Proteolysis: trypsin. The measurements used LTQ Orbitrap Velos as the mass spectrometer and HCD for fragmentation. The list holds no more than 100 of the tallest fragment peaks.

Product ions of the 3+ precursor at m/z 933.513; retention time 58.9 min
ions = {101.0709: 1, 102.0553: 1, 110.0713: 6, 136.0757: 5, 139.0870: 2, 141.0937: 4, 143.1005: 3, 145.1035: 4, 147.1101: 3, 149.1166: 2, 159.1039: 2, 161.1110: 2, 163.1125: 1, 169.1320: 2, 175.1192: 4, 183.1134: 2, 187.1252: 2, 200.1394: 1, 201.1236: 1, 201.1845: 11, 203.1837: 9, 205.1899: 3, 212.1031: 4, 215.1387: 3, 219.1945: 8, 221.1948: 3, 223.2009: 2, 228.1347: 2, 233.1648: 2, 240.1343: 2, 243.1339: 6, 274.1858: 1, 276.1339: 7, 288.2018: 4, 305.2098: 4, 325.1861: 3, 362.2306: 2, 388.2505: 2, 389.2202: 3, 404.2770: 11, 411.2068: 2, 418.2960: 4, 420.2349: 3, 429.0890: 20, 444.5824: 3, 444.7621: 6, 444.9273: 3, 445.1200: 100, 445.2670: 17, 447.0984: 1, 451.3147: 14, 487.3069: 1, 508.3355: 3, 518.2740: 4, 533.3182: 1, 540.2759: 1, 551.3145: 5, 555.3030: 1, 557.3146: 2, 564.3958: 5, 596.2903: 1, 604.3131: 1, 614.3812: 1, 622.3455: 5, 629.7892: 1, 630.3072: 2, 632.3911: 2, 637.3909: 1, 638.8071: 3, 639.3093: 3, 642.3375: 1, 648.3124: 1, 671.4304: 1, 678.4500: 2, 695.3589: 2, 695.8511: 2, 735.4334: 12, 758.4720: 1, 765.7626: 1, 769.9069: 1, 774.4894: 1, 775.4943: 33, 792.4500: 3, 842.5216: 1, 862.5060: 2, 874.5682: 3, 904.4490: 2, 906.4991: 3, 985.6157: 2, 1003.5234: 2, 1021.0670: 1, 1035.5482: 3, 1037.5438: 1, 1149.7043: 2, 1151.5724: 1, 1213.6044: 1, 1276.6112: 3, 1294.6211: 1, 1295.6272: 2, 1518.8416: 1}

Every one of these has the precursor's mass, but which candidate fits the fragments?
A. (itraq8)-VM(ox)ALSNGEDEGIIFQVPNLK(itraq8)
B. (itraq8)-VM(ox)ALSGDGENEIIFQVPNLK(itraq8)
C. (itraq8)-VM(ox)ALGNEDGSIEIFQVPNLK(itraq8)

C fits best.

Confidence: firm, 99%
Matched peaks:
imm. Q: 101.0709
imm. E: 102.0553
y2-NH3++: 274.1858
whole tag: 305.2098
internal QVP: 325.1861
y4++: 388.2505
internal IFQ: 389.2202
b1: 404.2770
y1: 451.3147
b2-H2O: 533.3182
b2: 551.3145
y2: 564.3958
b3: 622.3455
b4-CH4SO: 671.4304
y3: 678.4500
b4: 735.4334
y4-NH3: 758.4720
y4: 775.4943
b5: 792.4500
y5: 874.5682
b6: 906.4991
y6-NH3: 985.6157
b7: 1035.5482
y7: 1149.7043
b10-H2O: 1276.6112
b10: 1294.6211
b10 iso1: 1295.6272